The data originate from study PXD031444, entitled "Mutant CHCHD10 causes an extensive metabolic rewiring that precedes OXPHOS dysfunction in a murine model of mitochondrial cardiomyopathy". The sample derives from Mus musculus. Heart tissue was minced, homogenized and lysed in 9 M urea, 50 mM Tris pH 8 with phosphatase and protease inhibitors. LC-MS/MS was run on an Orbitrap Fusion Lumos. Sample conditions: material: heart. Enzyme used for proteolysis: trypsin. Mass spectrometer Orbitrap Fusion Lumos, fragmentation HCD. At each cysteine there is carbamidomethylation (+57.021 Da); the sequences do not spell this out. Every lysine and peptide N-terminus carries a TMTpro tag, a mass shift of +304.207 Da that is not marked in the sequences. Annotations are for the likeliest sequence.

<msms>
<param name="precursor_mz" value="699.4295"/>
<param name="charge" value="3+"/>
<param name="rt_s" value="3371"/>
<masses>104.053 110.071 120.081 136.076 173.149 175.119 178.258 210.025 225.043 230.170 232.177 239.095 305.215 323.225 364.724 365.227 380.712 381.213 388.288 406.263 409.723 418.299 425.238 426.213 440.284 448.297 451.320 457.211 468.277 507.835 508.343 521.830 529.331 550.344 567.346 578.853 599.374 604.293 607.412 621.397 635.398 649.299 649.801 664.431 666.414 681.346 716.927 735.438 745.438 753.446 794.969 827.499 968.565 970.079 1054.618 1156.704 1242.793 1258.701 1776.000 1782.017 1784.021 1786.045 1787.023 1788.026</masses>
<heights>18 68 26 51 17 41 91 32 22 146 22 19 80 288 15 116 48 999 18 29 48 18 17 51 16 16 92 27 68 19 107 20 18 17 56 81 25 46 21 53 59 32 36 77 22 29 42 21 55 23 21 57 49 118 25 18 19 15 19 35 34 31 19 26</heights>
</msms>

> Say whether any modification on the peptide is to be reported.
Modifications to report: none.

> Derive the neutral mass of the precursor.
The expression (m/z − 1.00728) × 3 evaluates to 2095.267 Da.

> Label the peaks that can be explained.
{"508.343": "y2+", "451.320": "y1+", "578.853": "b6++", "305.215": "intact tag", "664.431": "y4+", "635.398": "b7++", "827.499": "y5+", "745.438": "b9++", "136.076": "immonium Y", "716.927": "b8++", "406.263": "b1+", "120.081": "immonium F", "1054.618": "y8+", "794.969": "b10++", "607.412": "y3+", "521.830": "b4++", "1156.704": "b6+", "550.344": "b5++", "448.297": "b3++", "1258.701": "y10+"}

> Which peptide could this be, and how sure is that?
TKGFGGIYGVGK
ID confidence: very strong, 99%